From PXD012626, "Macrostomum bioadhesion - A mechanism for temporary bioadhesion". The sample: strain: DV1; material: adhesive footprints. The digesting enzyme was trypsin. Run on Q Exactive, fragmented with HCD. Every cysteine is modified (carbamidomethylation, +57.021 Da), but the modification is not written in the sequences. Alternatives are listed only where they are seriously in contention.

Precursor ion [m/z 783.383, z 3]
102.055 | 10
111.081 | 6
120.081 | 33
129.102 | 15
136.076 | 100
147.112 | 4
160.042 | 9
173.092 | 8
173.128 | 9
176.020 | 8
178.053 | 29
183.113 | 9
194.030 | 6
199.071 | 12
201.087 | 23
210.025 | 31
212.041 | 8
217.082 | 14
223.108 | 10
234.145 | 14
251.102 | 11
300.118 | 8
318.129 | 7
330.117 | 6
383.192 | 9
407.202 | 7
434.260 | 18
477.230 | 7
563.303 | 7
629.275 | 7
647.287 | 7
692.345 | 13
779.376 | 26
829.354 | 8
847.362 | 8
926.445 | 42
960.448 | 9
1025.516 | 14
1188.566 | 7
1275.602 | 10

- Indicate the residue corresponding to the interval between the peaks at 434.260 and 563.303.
  Observed 129.043, residue mass 129.043, matched to glutamate (E).

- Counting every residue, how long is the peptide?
  It has 21 residues.

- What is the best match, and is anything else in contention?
  EALSETSELLSYVFSEESLSK (very strong)

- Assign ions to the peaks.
  136.08 -> immonium Y, 926.45 -> y8, 120.08 -> immonium F, 779.38 -> y7, 201.09 -> b2, 434.26 -> y4, 129.10 -> y1-18, 234.15 -> y2, 1025.52 -> y9, 217.08 -> int. SE, 692.35 -> y6, 199.07 -> int. SE-18, 251.10 -> int. SY, 223.11 -> int. SY-28, 1275.60 -> y11, 102.06 -> a1, 383.19 -> b4-18, 960.45 -> b9, 847.36 -> b8, 173.09 -> a2, 300.12 -> int. SET-18, 829.35 -> b8-18, 563.30 -> y5, 1188.57 -> y10, 318.13 -> int. SET, 147.11 -> y1

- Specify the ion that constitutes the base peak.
  m/z 136.076 = immonium Y; the immonium ion of tyrosine.

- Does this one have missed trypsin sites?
  No missed sites.